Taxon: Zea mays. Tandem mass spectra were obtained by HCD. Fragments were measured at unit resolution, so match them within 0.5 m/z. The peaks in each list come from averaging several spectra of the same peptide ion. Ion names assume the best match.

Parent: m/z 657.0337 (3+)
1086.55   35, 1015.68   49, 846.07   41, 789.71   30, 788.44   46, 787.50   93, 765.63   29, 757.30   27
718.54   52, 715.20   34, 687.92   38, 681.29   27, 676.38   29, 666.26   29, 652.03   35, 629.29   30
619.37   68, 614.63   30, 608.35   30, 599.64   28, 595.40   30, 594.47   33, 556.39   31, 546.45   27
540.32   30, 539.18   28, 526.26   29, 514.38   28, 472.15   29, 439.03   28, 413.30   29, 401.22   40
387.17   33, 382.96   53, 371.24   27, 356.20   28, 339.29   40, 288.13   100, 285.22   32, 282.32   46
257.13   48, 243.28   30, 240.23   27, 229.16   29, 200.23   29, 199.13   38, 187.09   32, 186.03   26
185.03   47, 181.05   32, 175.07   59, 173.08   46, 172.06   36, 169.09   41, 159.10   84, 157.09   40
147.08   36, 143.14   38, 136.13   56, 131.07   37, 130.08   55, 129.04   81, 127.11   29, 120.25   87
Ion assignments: y1+ (175.07); y5+ (619.37); y7+ (787.50); y9+ (1015.68); y10+ (1086.55); b2+ (159.10); b4+ (401.22); b5+ (514.38); y1-H2O+ (157.09); b7-H2O+ (681.29); b3+ or y2+ (288.13); b11-H2O++ or b11-NH3++ (526.26); imm(F) (120.25); y7+ M+1 (788.44)
Best match: SAELIGQAIANNPAFLALR (confidence 0.99)
PTMs: none
Formula: C88H145N25O26
Calculated monoisotopic mass: 1968.0793 Da
Explained intensity: 31%